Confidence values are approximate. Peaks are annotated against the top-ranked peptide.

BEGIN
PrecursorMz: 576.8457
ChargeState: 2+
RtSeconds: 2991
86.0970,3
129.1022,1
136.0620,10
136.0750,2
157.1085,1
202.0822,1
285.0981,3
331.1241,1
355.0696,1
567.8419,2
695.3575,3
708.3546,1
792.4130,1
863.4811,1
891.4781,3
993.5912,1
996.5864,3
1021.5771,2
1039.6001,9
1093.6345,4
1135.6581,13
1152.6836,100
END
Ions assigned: 996.5864: y9; 1021.5771: b9; 695.3575: b6-NH3; 792.4130: b7-NH3; 891.4781: b8-NH3; 993.5912: a9; 567.8419: prec-H2O^2; 1152.6836: prec; 86.0970: imm L/I
Assignment: RPQSSRPVLL
Match confidence: tentative
Also possible: none close

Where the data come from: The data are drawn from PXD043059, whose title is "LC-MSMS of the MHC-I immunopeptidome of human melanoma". Organism: Homo sapiens. No digest: the peptides were measured without adding a protease. Instrument = orbitrap.